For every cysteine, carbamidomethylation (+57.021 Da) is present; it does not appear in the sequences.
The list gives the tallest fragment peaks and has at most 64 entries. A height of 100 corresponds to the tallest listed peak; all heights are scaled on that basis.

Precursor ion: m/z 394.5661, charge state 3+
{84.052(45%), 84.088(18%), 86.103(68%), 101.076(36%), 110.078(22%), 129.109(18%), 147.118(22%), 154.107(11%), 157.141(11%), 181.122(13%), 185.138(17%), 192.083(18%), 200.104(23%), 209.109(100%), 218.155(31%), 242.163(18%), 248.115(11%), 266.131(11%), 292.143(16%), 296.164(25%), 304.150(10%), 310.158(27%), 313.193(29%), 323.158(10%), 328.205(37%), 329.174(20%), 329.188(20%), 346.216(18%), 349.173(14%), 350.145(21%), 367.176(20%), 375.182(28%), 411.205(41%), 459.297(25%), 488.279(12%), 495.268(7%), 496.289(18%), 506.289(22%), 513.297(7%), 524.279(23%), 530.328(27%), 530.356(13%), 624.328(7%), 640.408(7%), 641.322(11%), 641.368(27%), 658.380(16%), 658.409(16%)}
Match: AHTTIQALQAK, almost certain, 99%
PTMs: none
Elemental formula: C51H88N16O16
Theoretical neutral mass: 1180.6564 Da
Error: +16.9 ppm
Cleavages seen: 9 of 10
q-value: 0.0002
Precursor neutral mass: 1180.676 Da
Order not shown by the fragments: A1-H2
Fragment annotation: 147.118 [y1], 218.155 [y2], 346.216 [y3], 459.297 [y4], 530.328 [y5], 658.380 [y6], 209.109 [b2], 310.158 [b3], 411.205 [b4], 524.279 [b5], 328.205 [y3-H2O], 329.188 [y3-NH3], 513.297 [y5-NH3], 641.368 [y6-NH3], 292.143 [b3-H2O], 506.289 [b5-H2O], 313.193 [int(IQA)], 101.076 [imm. Q]

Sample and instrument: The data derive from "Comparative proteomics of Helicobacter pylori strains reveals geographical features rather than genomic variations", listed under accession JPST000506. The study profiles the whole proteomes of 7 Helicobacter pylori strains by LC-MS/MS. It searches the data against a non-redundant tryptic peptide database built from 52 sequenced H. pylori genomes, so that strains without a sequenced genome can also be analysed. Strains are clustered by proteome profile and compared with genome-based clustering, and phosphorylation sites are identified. Recorded for this sample: organism: Helicobacter pylori. Protease: trypsin.